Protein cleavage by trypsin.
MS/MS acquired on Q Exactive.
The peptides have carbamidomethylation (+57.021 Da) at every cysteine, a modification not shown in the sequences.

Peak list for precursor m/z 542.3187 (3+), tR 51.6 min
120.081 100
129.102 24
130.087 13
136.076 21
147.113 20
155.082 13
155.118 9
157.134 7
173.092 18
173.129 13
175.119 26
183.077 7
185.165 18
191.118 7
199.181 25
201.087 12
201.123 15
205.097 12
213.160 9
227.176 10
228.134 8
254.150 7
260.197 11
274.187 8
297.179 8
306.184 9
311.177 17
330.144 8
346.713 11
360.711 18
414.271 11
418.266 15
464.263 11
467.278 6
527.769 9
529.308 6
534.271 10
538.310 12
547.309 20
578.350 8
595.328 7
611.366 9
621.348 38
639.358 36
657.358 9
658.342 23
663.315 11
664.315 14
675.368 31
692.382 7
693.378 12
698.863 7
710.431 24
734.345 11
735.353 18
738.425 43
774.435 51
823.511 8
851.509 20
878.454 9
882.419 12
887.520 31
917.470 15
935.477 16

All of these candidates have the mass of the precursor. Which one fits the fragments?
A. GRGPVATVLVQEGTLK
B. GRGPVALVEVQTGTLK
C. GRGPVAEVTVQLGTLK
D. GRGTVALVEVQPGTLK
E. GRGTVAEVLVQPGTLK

A
Matched b and y ions per candidate: 11 for A, 5 for B, 5 for C, 3 for D and 3 for E.

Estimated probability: 0.99
Annotation: y1-H2O 129.102; y1-NH3 130.087; y1 147.113; GP internal 155.082; AT internal 173.092; VL-CO internal 185.165; y4-NH3^2 201.123; VL internal 213.160; VQ internal 228.134; GPV internal 254.150; y2 260.197; b7-H2O^2 311.177; b8-H2O^2 360.711; y4 418.266; b6 538.310; y5 547.309; a7 611.366; b7-H2O 621.348; b7 639.358; y6-H2O 657.358; y6-NH3 658.342; y6 675.368; a8 710.431; b8 738.425; y7 774.435; a9 823.511; b9 851.509; y8 887.520